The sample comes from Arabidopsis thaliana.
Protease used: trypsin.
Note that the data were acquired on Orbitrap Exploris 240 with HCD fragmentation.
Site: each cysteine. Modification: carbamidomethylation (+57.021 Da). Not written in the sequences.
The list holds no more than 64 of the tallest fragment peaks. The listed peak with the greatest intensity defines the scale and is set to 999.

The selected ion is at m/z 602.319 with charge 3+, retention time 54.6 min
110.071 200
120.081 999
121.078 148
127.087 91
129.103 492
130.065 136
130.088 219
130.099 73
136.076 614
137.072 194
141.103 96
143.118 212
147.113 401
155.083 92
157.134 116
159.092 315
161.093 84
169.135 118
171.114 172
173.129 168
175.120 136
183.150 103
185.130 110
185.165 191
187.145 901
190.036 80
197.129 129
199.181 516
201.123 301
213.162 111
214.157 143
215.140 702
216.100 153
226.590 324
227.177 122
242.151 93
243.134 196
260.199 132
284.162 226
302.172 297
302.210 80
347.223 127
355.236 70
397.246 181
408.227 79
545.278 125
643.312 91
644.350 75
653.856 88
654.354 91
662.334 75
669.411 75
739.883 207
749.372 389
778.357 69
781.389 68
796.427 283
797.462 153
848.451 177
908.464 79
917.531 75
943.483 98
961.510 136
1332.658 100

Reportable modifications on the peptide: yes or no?
None.

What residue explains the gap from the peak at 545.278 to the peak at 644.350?
The residue mass of valine (V) is 99.068, which matches the gap of 99.072.

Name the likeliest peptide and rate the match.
{"LIQLWNETYVHFNK": "99%"}

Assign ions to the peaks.
147.113  y1+
408.227  y3+
545.278  y4+
644.350  y5+
908.464  y7+
227.177  b2+
355.236  b3+
129.103  y1-H2O+
130.088  y1-NH3+
781.389  y12-NH3++
199.181  a2+
110.071  H immonium
120.081  F immonium
136.076  Y immonium
159.092  W immonium

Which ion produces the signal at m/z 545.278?
m/z 545.278 corresponds to y4+, i.e. the last 4 residues (HFNK), charge 1+.

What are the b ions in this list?
b2 and b3.